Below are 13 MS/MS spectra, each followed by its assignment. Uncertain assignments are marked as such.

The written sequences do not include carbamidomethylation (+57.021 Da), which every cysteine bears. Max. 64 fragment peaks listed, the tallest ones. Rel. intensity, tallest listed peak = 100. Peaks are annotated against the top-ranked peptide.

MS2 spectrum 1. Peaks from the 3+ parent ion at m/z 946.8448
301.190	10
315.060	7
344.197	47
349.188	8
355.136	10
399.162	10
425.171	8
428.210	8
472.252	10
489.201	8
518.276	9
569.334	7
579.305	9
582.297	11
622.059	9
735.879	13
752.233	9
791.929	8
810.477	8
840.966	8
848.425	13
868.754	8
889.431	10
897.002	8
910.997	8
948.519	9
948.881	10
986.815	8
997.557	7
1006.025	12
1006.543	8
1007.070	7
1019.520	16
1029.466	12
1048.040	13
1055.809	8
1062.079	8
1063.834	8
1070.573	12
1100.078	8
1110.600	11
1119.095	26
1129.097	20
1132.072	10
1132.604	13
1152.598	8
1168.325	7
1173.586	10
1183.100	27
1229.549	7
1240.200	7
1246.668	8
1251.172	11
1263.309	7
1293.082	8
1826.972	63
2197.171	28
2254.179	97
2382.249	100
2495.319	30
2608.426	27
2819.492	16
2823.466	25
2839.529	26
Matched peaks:
y3 301.19
y11 1019.52
y12 1132.60
y16 2+ 791.93
y18 1826.97
y21 2+ 1070.57
y22 2197.17
y23 2254.18
y24 2382.25
y25 2495.32
y26 2608.43
b3 344.20
b22 2+ 1119.10
y20-NH3 2+ 997.56
y21-NH3 2+ 1062.08
y24-NH3 2+ 1183.10
b22-NH3 2+ 1110.60
Call: MVLLQGGEALPFSHLILATGSTGPFPGK, probability 0.90
Calculated monoisotopic mass: 2837.5150 Da | Bond coverage: 12 of 27 | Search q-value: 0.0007 | Measured neutral mass: 2837.513 Da | Stretches of unproven order: M1-V2, E8-L10, P11-F12, S13-I16, A18-T22, G23-F25, P26-K28

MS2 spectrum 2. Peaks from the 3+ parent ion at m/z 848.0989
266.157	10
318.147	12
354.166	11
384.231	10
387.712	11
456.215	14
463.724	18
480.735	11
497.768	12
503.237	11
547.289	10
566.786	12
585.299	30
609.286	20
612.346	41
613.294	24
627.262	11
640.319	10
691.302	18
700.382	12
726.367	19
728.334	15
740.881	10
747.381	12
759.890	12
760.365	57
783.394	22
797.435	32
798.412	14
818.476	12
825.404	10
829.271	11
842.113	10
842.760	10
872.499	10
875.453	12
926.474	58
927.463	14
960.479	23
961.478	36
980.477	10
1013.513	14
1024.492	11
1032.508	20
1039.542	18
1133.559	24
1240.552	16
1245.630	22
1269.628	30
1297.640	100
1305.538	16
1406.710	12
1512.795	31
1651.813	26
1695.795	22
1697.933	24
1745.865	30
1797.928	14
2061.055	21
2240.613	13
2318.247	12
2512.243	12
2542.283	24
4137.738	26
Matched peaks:
y5 613.29
y6 760.37
y8 960.48
y8 2+ 480.74
y10 2+ 566.79
y11 1245.63
y15 1745.87
b5 612.35
b7 797.44
b8 926.47
b9 1039.54
b11 1297.64
y9-H2O 1013.51
b11-H2O 2+ 640.32
b13-H2O 2+ 747.38
b14-NH3 2+ 783.39
b15-H2O 1651.81
precursor 2542.28
Call: VRDQLGQELEELTASLFEEAHK, probability 0.90
Calculated monoisotopic mass: 2541.2711 Da | Bond coverage: 9 of 21 | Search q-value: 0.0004 | Measured neutral mass: 2541.275 Da | Stretches of unproven order: V1-L5, G6-Q7, T13-A14, S15-L16, E18-K22

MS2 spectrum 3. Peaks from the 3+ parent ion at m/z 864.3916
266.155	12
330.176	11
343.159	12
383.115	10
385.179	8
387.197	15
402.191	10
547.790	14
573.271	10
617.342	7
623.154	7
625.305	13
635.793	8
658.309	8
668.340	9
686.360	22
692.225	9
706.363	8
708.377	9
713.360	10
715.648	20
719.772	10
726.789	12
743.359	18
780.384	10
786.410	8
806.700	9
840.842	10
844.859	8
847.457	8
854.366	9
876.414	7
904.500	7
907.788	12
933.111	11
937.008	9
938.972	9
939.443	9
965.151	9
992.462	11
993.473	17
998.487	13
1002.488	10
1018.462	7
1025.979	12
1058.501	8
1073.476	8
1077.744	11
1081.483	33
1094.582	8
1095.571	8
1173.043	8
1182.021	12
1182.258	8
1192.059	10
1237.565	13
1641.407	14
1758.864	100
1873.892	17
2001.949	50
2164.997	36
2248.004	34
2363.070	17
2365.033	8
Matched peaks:
y3 387.20
y4 573.27
y5 686.36
y9 1094.58
y9 2+ 547.79
y14 1758.86
y15 1873.89
y16 2001.95
y17 2+ 1081.48
y19 2363.07
y19 2+ 1182.02
b3 343.16
y5-H2O 668.34
y11-H2O 2+ 713.36
y16-H2O 2+ 992.46
y19-H2O 2+ 1173.04
Call: EVNSCQDSLDYWTIHGLWPDR, probability 0.99
Calculated monoisotopic mass: 2590.1547 Da | Bond coverage: 10 of 20 | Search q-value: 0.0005 | Measured neutral mass: 2590.153 Da | Stretches of unproven order: E1-V2, S8-W12, T13-G16, P19-R21

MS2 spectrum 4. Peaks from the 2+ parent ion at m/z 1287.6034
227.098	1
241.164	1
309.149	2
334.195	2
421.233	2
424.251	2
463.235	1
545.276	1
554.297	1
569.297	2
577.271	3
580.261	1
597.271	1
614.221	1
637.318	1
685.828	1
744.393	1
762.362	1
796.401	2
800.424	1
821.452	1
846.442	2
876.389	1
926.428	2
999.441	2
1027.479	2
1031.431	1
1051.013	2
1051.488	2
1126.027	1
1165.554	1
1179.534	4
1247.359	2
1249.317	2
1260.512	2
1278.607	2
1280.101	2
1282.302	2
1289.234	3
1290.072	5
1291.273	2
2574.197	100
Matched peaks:
y4 577.27
y8 1051.49
y9 1179.53
y10 1278.61
b7 796.40
precursor 2574.20
Call: VPELEVEEENQVQEMTLDEWK, probability 0.90
Calculated monoisotopic mass: 2573.1843 Da | Bond coverage: 5 of 20 | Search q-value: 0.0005 | Measured neutral mass: 2573.192 Da | Stretches of unproven order: V1-E7, E8-Q11, E14-L17, D18-K21

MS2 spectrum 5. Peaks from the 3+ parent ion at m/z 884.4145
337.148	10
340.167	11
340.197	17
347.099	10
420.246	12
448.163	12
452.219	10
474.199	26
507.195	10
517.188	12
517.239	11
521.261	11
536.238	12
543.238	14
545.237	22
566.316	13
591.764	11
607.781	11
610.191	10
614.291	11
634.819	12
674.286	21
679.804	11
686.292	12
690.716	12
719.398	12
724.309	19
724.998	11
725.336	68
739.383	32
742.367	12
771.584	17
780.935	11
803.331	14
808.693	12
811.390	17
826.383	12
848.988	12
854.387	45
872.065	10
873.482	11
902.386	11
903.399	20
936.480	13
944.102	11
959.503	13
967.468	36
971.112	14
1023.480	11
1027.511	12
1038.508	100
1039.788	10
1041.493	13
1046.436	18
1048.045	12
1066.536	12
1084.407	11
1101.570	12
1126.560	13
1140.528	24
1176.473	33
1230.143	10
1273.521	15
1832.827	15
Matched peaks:
y3 452.22
y5 725.34
y6 854.39
y7 967.47
y8 1038.51
b4 474.20
b5 545.24
b6 674.29
b7 803.33
b8 902.39
b10 1176.47
b11 1273.52
Call: LECAAEEVNCPLQVALECLYNR, probability 0.99
Calculated monoisotopic mass: 2650.2189 Da | Bond coverage: 12 of 21 | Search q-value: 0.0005 | Measured neutral mass: 2650.222 Da | Stretches of unproven order: L1-A4, N9-C10, L12-V14, C18-L19, Y20-R22

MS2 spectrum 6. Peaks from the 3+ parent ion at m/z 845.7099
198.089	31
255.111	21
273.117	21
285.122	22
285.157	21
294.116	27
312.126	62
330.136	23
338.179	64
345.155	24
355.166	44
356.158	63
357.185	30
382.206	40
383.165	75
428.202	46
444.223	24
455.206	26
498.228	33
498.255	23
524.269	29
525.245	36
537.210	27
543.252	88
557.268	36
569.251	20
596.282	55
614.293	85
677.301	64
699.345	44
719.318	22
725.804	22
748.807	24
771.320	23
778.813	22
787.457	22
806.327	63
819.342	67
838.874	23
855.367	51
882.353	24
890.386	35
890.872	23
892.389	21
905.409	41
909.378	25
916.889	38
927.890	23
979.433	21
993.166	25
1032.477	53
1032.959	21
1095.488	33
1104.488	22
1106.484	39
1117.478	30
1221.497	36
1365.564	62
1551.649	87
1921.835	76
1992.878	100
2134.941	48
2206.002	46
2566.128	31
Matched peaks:
y2 338.18
y5 677.30
y6 806.33
y7 905.41
y9 1106.48
y10 1221.50
y12 1365.56
y16 2+ 819.34
y18 2+ 890.39
y20 1921.84
y21 1992.88
y23 2134.94
y24 2206.00
b5 330.14
b8 543.25
b9 614.29
y19-H2O 2+ 916.89
b5-H2O 312.13
b6-H2O 383.17
b8-H2O 525.25
b9-H2O 596.28
b26-H2O 2+ 1032.96
internal GGSA 273.12
internal AAAA 285.16
Call: GGGSAAAAAAAAASGGAGSDNSVEHSDYR, probability 0.90
Calculated monoisotopic mass: 2534.1018 Da | Bond coverage: 13 of 28 | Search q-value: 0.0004 | Measured neutral mass: 2534.108 Da | Stretches of unproven order: G1-A5, S14-A17, G18-S19, N21-S22, H25-D27, Y28-R29

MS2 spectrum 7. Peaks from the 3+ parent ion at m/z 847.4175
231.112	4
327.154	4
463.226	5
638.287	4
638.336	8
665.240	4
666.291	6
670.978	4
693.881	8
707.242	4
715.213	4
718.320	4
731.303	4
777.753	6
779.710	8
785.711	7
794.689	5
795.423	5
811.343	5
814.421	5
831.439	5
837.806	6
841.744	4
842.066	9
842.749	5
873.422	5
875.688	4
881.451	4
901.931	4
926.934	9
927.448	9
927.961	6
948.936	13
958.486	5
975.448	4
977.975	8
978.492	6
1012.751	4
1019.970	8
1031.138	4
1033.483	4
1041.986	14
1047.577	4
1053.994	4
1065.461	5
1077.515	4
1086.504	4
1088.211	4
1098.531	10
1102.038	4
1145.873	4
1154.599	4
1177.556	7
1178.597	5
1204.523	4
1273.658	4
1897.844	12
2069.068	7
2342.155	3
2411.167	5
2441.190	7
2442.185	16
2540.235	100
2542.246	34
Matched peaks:
y7 795.42
y8 958.49
y14 2+ 926.93
y16 2+ 1041.99
y17 2+ 1098.53
y19 2+ 1177.56
y20 2441.19
b14 2+ 873.42
b15 2+ 901.93
y16-NH3 2+ 1033.48
b11-H2O 2+ 638.34
precursor-NH3 3+ 841.74
precursor 2540.24
y20 isotope 2442.19
Call: VSGTLETKYKWCEYGLTFTEK, probability 0.90
Calculated monoisotopic mass: 2539.2305 Da | Bond coverage: 8 of 20 | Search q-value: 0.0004 | Measured neutral mass: 2539.231 Da | Stretches of unproven order: G3-T4, E6-T7, K8-E13, L16-K21

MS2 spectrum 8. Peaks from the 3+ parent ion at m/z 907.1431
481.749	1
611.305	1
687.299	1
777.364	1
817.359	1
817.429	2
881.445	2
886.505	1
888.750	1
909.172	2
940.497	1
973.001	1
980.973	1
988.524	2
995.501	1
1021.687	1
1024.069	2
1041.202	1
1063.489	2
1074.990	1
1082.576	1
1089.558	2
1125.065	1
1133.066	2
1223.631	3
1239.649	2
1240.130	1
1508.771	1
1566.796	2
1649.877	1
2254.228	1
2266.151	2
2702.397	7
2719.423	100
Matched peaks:
y8 940.50
y15 2+ 817.43
y16 2+ 881.45
y18 2+ 988.52
y20 2+ 1089.56
y21 2+ 1133.07
b11 1223.63
b14 1508.77
precursor 2719.42
Call: KLNVSSDTIQHGVEGLTYLLTESSK, probability 0.90
Calculated monoisotopic mass: 2718.4076 Da | Bond coverage: 8 of 24 | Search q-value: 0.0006 | Measured neutral mass: 2718.407 Da | Stretches of unproven order: K1-V4, S6-D7, T8-I9, G12-E14, G15-T17, Y18-K25

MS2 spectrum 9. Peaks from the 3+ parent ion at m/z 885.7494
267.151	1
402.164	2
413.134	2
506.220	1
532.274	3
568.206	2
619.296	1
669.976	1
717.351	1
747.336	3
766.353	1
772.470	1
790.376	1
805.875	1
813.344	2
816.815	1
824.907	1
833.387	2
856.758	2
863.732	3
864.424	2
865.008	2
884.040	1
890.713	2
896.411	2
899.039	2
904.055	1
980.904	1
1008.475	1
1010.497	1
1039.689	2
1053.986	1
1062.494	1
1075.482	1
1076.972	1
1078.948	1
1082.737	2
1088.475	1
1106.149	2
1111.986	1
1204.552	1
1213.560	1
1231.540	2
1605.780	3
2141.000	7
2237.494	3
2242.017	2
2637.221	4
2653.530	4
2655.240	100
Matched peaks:
y5 532.27
y7 717.35
y8 864.42
y15 2+ 824.91
y19 2141.00
y20 2242.02
b14 1605.78
b16 2+ 896.41
b19 2+ 1062.49
b19-NH3 2+ 1053.99
precursor 2655.24
Call: LDGQTPHEEREEAIDAFNAPNSSK, probability 0.90
Calculated monoisotopic mass: 2654.2209 Da | Bond coverage: 7 of 23 | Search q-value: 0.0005 | Measured neutral mass: 2654.226 Da | Stretches of unproven order: L1-Q4, P6-E9, R10-I14, D15-A16, N18-A19, P20-K24

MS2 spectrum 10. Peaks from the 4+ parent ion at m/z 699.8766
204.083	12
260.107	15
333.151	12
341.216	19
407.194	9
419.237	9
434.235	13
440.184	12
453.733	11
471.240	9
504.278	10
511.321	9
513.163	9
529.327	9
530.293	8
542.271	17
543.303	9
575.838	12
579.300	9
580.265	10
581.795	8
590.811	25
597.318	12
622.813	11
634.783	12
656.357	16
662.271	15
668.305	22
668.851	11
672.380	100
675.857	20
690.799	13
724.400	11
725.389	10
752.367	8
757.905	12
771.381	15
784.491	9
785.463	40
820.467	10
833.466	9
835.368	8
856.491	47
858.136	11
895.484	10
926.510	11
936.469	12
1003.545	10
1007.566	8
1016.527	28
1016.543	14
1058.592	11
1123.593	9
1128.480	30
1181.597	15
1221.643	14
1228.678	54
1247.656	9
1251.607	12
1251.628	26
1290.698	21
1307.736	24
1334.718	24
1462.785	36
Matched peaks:
y6 672.38
y7 785.46
y8 856.49
y9 1016.53
y13 1462.79
y16 2+ 895.48
y16 3+ 597.32
b3 341.22
b4 504.28
b11 1334.72
b12 2+ 724.40
y10-NH3 2+ 581.80
y19-NH3 2+ 1058.59
Call: LLNYCKSKDIVLVAYCALGSQRPK, probability 0.90
Calculated monoisotopic mass: 2795.4826 Da | Bond coverage: 9 of 23 | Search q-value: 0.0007 | Measured neutral mass: 2795.477 Da | Stretches of unproven order: L1-N3, C5-K8, D9-V11, V13-Y15, G19-K24

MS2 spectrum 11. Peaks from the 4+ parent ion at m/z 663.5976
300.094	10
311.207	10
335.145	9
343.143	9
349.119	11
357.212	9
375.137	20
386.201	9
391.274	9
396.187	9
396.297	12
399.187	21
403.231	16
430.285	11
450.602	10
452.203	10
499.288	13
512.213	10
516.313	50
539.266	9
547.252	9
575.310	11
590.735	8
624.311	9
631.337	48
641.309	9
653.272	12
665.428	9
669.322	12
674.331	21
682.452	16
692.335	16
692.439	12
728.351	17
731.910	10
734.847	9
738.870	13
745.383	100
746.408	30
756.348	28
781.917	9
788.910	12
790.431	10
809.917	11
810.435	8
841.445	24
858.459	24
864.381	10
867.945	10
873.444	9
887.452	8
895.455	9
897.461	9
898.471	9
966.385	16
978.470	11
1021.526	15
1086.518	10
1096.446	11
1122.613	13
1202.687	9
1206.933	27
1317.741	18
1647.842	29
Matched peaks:
y3 403.23
y4 516.31
y5 631.34
y6 745.38
y7 858.46
b3 357.21
b6 682.45
b15 2+ 897.46
y3-NH3 386.20
y4-NH3 499.29
y6-NH3 728.35
y7-NH3 841.45
b6-NH3 665.43
internal PTEA 399.19
Call: VKELLVDCYKPTEAFINDLLDR, probability 0.90
Calculated monoisotopic mass: 2650.3676 Da | Bond coverage: 7 of 21 | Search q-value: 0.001 | Measured neutral mass: 2650.361 Da | Stretches of unproven order: V1-E3, L4-V6, D7-F15, L20-R22

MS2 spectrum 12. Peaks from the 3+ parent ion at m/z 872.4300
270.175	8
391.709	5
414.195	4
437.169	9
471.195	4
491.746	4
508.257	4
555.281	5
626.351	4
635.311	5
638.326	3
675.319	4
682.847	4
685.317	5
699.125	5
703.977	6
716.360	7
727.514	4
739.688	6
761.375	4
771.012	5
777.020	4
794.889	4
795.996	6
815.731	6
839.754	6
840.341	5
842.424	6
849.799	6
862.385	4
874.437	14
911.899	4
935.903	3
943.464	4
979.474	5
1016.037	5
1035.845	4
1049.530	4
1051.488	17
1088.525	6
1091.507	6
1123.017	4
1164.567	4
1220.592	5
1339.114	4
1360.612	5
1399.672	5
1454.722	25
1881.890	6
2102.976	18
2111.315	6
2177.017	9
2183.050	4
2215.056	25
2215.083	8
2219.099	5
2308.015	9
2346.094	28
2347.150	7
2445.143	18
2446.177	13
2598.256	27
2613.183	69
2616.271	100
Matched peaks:
y6 716.36
y9 1091.51
y18 2+ 1051.49
y19 2215.06
y20 2346.09
y21 2445.14
y21 3+ 815.73
b11 2+ 635.31
b12-H2O 2+ 682.85
Call: AVVMISCNRHTLAANFNPVSEER, probability 0.90
Calculated monoisotopic mass: 2614.2744 Da | Bond coverage: 7 of 22 | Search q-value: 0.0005 | Measured neutral mass: 2614.268 Da | Stretches of unproven order: A1-V2, S6-T11, L12-A14, N15-N17, P18-R23

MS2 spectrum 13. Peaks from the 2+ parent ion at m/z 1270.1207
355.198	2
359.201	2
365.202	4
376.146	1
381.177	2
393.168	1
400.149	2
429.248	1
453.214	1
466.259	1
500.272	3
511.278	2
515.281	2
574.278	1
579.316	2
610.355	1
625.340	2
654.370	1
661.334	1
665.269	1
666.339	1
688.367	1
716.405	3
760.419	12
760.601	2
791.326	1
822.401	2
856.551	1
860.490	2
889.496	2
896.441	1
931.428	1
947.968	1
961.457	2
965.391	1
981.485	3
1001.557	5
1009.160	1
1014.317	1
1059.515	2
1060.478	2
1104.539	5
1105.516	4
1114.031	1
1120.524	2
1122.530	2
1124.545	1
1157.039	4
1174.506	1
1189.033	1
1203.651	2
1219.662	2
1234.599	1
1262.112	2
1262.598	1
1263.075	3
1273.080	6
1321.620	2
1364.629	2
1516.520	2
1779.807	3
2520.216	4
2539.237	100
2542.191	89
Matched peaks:
y3 381.18
y5 579.32
y11 1120.52
y18 1779.81
y23 2+ 1157.04
b5 500.27
b7 760.42
b10 1001.56
b12 1203.65
y22-H2O 2+ 1104.54
precursor 2539.24
Call: LISGEFIGALAMSEPNAGSDVVSM[+15.9949]K, probability 0.75; or LISGEFIGALAM[+15.9949]SEPNAGSDVVSMK, probability 0.10
Same sequence; the site is what is uncertain.
Measured neutral mass: 2538.227 Da

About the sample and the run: Organism: Mus musculus. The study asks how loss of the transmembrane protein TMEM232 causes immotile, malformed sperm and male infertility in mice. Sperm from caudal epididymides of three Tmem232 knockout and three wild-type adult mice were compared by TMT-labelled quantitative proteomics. Enzyme: trypsin. The mass spectrometer was timsTOF Pro. Peaks come from MaxQuant's processed lists, in which most multiply charged fragments are given as 1+.